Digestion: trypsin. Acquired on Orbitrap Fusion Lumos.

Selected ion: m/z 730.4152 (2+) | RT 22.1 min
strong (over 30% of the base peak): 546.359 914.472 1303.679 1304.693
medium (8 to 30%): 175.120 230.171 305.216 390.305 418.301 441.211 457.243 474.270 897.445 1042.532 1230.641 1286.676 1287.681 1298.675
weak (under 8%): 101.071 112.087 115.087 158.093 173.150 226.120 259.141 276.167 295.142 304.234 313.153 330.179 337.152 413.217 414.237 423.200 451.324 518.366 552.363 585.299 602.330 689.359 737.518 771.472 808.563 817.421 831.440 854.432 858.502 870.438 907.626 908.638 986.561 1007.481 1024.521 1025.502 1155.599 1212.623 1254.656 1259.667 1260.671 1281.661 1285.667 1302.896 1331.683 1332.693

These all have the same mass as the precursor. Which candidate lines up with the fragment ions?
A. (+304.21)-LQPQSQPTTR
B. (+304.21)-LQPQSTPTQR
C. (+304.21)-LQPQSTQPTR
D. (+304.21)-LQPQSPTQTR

The peptide is (+304.21)-LQPQSQPTTR (A). Matched b and y ions by option: 13 for A, 10 for B, 11 for C and 11 for D.

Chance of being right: 0.99
Identified fragments:
ion	m/z
y1	175.120
y2	276.167
y4	474.270
y5	602.330
y6	689.359
y7	817.421
y8	914.472
y9	1042.532
b1	418.301
b2	546.359
b4	771.472
b5	858.502
b6	986.561
y1-NH3	158.093
y2-NH3	259.141
y4-NH3	457.243
y5-NH3	585.299
y8-NH3	897.445
y9-H2O	1024.521
y9-NH3	1025.502
a1	390.305
a2	518.366
int(PQS-H2O)	295.142
int(PQS)	313.153
int(QPQS)	441.211
imm(Q)	101.071
imm(R-NH3)	112.087
tag ion	305.216